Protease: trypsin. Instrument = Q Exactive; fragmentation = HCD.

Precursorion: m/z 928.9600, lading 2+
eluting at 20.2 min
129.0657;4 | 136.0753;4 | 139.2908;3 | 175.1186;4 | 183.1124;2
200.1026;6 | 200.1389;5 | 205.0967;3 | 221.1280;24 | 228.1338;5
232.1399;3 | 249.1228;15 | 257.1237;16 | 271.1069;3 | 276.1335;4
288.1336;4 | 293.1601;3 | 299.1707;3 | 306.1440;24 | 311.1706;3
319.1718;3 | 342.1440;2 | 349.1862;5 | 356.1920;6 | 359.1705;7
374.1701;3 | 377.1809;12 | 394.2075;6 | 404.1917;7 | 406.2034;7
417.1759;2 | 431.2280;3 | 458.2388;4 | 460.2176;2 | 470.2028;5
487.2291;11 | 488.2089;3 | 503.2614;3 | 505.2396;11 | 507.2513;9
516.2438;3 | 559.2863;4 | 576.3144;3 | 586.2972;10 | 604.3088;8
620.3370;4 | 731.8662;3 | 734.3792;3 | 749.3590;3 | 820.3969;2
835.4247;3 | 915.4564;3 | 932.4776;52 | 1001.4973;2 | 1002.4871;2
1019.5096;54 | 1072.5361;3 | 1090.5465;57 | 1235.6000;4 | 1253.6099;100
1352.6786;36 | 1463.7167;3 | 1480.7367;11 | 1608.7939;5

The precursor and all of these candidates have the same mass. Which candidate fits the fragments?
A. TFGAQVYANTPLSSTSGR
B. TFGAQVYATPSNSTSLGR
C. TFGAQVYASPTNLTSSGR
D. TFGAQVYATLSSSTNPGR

C (TFGAQVYASPTNLTSSGR). Count the b and y ions that match: 15 for A, 15 for B, 20 for C and 13 for D.

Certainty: very strong
Fragment annotation:
129.0657,int GA
136.0753,Y immonium
175.1186,y1
200.1026,int AQ
200.1389,int QV-CO
205.0967,int FG
221.1280,a2
228.1338,int QV
232.1399,y2
249.1228,b2
257.1237,int GAQ
276.1335,int FGA
288.1336,b3-H2O
299.1707,int AQV
306.1440,b3
319.1718,y3
349.1862,a4
356.1920,int GAQV
359.1705,b4-H2O
377.1809,b4
404.1917,int FGAQ
406.2034,y4
487.2291,b5-H2O
488.2089,b5-NH3
505.2396,b5
507.2513,y5
576.3144,a6
586.2972,b6-H2O
604.3088,b6
620.3370,y6
731.8662,y14-H2O^2+
734.3792,y7
749.3590,b7-H2O
820.3969,b8-H2O
835.4247,y8
915.4564,y9-NH3
932.4776,y9
1001.4973,y10-H2O
1002.4871,y10-NH3
1019.5096,y10
1072.5361,y11-H2O
1090.5465,y11
1235.6000,y12-H2O
1253.6099,y12
1352.6786,y13
1463.7167,y14-NH3
1480.7367,y14
1608.7939,y16